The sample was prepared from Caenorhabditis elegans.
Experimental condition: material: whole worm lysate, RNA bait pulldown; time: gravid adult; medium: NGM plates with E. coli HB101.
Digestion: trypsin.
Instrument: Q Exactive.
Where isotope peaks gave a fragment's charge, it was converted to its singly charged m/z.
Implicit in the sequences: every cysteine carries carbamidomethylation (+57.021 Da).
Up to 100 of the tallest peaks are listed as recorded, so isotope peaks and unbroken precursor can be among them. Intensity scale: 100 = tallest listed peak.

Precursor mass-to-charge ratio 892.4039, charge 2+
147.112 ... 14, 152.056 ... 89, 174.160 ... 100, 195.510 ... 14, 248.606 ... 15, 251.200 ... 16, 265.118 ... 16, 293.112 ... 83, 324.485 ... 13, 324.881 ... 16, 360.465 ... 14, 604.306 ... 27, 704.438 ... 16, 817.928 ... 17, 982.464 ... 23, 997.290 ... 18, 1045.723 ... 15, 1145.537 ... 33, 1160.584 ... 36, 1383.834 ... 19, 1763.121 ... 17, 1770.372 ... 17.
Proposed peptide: YEAFQYFQTCEAVK
Assignment confidence: fairly confident
PTMs: only the fixed ones; Calculated monoisotopic mass: 1782.7923 Da; Mass error: +0.5 ppm; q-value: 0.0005; From protein: Mitotic chromosome and X-chromosome-associated protein mix-1 (mix-1, Q09591); Location: 235-248; Measured neutral mass: 1782.793 Da; Residues whose order the peaks leave open: Y1-E2, A3-Q5, F7-V13
Fragment annotation:
| m/z | ion |
|---|---|
| 147.112 | y1 |
| 265.118 | a2 |
| 293.112 | b2 |
| 982.464 | y8 |
| 1145.537 | y9 |